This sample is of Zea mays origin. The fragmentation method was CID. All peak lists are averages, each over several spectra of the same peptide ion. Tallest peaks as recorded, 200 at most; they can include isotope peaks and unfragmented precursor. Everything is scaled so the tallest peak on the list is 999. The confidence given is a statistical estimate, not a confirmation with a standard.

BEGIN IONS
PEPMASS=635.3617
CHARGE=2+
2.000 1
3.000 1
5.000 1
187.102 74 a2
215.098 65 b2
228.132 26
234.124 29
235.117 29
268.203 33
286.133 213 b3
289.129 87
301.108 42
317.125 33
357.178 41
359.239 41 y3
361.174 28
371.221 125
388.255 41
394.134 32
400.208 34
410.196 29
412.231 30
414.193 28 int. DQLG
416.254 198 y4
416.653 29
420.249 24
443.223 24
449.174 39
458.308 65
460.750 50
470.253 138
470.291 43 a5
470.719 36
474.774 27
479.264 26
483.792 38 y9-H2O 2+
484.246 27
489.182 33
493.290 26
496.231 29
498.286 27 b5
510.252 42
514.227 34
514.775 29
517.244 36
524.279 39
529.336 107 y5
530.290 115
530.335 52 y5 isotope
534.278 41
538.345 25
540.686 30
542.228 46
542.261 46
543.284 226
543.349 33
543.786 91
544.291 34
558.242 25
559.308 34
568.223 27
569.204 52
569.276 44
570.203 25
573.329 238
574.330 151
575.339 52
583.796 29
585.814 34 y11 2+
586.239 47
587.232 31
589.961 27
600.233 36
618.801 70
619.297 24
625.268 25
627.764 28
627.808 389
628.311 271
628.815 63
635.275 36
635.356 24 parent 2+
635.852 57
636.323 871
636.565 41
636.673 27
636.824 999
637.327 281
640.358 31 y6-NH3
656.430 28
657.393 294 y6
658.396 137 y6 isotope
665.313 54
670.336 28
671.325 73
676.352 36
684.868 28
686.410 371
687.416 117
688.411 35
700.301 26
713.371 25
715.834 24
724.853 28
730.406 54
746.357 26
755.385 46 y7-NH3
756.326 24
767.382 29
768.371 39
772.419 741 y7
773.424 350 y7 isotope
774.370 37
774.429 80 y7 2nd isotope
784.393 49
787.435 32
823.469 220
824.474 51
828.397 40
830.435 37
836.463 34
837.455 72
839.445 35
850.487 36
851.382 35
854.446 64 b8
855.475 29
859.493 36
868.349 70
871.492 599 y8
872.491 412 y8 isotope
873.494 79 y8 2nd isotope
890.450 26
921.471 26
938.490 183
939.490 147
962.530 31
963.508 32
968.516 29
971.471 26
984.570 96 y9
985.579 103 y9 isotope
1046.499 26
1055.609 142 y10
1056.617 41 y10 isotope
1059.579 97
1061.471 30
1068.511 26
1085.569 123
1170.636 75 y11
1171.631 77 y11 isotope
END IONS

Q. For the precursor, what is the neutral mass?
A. The calculation (m/z − 1.00728) × 2 returns 1268.709 Da.

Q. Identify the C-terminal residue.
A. Arginine, written R.

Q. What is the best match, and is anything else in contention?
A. VDALVDQLGLAR (prob. 99%)

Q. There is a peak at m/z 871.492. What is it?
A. Ion y8 is the peak at m/z 871.492: the last 8 residues (VDQLGLAR), charge 1+.